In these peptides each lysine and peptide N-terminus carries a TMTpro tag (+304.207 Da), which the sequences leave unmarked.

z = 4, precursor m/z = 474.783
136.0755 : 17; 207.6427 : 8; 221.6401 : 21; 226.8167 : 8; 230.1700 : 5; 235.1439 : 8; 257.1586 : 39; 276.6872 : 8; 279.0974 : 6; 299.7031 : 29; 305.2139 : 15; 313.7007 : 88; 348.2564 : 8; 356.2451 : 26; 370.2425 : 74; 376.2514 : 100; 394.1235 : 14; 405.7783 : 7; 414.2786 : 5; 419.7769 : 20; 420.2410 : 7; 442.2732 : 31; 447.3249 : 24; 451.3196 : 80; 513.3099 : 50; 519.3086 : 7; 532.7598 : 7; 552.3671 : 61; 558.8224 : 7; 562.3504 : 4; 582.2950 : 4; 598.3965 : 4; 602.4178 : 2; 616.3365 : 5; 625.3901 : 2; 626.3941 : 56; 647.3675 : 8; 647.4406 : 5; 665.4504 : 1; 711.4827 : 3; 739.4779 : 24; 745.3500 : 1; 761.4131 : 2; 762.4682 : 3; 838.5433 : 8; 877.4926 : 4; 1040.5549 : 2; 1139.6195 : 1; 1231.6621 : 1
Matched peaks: 451.3196 is y1 +K; 552.3671 is y2 +T; 276.6872 is y2²⁺; 665.4504 is y3 +L; 442.2732 is b1 +H; 221.6401 is b1²⁺; 513.3099 is b2 +A; 257.1586 is b2²⁺; 626.3941 is b3 +L; 313.7007 is b3²⁺; 739.4779 is b4 +I; 370.2425 is b4²⁺; 838.5433 is b5 +V; 419.7769 is b5²⁺; 558.8224 is b7²⁺ +YD; 1231.6621 is b8 +D; 616.3365 is b8²⁺; 647.4406 is y3-H2O; 762.4682 is y4-H2O; 877.4926 is y5-H2O; 1040.5549 is y6-H2O; 1139.6195 is y7-H2O; 414.2786 is a1; 598.3965 is a3; 711.4827 is a4; 279.0974 is internal YD; 394.1235 is internal YDD; 136.0755 is immonium Y; 305.2139 is cleaved tag
Sequence: HALIVYDDLTK
Chance of being right: 99%
Molecular formula: C75[13C]14H144N16[15N]4O24
Calculated mass: 1895.1013 Da
Intensity explained: 71%
Cleavages seen: 9 of 10
Source protein: ATP synthase subunit alpha (atpA, Q6MGM5)
Residues: 257-267
Taxon: Bdellovibrio bacteriovorus

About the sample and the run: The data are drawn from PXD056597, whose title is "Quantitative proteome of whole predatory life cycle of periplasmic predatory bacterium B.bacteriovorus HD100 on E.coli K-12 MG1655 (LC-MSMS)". The sample analysed here came from Bdellovibrio bacteriovorus HD100. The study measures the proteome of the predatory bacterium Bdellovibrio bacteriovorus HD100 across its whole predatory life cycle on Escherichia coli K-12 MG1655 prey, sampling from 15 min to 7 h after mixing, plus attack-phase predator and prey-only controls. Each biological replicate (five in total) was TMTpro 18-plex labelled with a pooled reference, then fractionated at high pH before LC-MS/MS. Recorded for this sample: strain: HD100 and K-12 MG1655; material: cell pellet; genotype: wild type; medium: Ca/HEPES buffer. Digestion of the proteins employed trypsin. Run on Orbitrap Fusion Lumos.